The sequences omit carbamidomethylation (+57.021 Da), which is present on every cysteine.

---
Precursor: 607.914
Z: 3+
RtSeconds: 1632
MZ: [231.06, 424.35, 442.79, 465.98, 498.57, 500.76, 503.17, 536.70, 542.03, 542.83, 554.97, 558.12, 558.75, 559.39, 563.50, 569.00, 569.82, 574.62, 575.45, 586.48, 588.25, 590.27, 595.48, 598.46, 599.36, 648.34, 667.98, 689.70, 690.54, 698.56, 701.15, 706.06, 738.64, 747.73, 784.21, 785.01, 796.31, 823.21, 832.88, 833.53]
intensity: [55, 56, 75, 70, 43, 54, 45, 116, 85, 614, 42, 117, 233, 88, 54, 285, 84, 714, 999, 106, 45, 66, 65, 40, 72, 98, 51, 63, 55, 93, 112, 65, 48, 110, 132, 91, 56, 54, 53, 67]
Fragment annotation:
599.36,y5
442.79,y8^2 +LGD
558.12,y10^2 +DD
706.06,y12^2 +S(ph)E
796.31,y13^2 +T(ph)
231.06,b2 +TE
823.21,b6
747.73,y13-H3PO4^2
575.45,prec-H3PO4^3
Sequence: TET(ph)S(ph)EDDLGDKAPKR
Match confidence: fairly high, 85%
Other candidates: other (very low, 15%)
Formula: C67H114N20O35P2
Share of listed intensity explained: 30%
Protein's organism: Mus musculus
Observed mass: 1820.720 Da
Stretches of unproven order: T1-E2, S4-E5, L8-D10, K11-R15

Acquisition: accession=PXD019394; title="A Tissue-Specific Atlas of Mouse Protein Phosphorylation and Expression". Species: Mus musculus. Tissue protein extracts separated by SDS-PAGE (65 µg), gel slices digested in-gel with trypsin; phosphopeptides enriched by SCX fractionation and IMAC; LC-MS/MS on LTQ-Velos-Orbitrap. Experimental condition: run type: fraction series; material: testis; extract: phosphopeptides, SCX-IMAC enrichment; fraction: 10. Proteins were proteolysed with trypsin. Dissociation method: CID. Fragments were measured at unit resolution, so match them within 0.5 m/z.